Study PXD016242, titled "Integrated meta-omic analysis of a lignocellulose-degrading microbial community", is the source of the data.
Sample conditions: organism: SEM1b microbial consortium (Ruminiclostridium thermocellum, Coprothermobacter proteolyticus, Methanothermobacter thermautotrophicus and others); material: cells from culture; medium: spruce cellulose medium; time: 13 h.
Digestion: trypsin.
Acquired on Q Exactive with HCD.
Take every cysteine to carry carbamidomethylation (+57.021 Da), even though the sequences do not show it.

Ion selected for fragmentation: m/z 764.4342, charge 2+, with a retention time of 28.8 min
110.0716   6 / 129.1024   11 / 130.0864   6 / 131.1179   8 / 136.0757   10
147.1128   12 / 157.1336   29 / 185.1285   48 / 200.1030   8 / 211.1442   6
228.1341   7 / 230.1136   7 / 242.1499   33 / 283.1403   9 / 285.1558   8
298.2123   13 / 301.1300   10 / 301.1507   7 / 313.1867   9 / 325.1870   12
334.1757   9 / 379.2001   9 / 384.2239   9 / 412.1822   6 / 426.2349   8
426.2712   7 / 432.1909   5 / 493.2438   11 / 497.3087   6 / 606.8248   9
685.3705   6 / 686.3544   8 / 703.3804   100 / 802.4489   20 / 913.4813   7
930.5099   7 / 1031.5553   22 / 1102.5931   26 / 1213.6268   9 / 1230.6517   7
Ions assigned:
ion	m/z
y6	703.3804
b2	185.1285
IQ internal	242.1499
a2	157.1336
y10	1102.5931
y9	1031.5553
y7	802.4489
b3	298.2123
QVP internal	325.1870
y1	147.1128
y1-H2O	129.1024
y4	493.2438
y11-NH3	1213.6268
IQA internal	313.1867
QAT-H2O internal	283.1403
y3	379.2001
y11-H2O++	606.8248
y6-NH3	686.3544
QA internal	200.1030
TQVP internal	426.2349
QAT internal	301.1507
y8-NH3	913.4813
y11	1230.6517
y8	930.5099
QV internal	228.1341
TQ internal	230.1136
b4	426.2712
y1-NH3	130.0864
y6-H2O	685.3705
PL internal	211.1442
b5	497.3087
Call: ALIQATQVPLNTMK (confident, 99%)
Modified residues: none | Formula: C67H118N18O20S | Mass error: +3.1 ppm | Share of listed intensity explained: 87% | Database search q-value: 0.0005 | Protein match: Methenyltetrahydrofolate cyclohydrolase (COPRO5265_0481, B5Y7U3) | Protein positions: 106-119 | Species: Coprothermobacter proteolyticus | Observed mass: 1526.854 Da